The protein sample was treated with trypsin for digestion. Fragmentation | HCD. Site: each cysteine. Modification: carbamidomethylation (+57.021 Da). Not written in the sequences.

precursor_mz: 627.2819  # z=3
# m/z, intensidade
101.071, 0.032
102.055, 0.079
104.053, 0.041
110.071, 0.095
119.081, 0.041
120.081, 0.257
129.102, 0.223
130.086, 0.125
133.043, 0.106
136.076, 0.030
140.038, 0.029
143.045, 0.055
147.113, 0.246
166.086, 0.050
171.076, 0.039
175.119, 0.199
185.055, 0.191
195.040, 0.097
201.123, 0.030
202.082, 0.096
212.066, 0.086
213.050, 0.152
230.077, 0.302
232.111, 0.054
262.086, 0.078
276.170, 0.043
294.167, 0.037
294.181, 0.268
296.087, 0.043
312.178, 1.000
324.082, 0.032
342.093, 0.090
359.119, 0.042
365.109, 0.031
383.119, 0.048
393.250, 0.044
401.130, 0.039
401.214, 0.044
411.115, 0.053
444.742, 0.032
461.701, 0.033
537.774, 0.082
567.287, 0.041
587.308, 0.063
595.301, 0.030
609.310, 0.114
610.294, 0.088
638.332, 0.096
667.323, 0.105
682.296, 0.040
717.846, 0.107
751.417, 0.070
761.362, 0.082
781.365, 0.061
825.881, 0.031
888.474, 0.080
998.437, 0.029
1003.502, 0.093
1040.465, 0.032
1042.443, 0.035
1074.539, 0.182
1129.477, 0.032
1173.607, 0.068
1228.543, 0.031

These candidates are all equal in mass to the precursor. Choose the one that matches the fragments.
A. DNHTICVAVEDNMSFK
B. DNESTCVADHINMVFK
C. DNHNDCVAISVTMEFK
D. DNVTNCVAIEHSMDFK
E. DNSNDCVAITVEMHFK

Answer: B

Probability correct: 0.99
Peak identities:
102.055: imm E
104.053: imm M
110.071: imm H
120.081: imm F
129.102: y1-18
130.086: y1-17
133.043: imm C(cam)
147.113: y1
202.082: a2
212.066: b2-18
213.050: b2-17
230.077: b2
262.086: TC internal
276.170: y2-18
294.181: y2
342.093: b3-17
359.119: b3
393.250: y3
444.742: y7^2
537.774: y9^2
587.308: y10^2
638.332: y5
667.323: y11^2
717.846: y12^2
751.417: y6
761.362: y13^2
825.881: y14^2
888.474: y7
1003.502: y8
1074.539: y9
1173.607: y10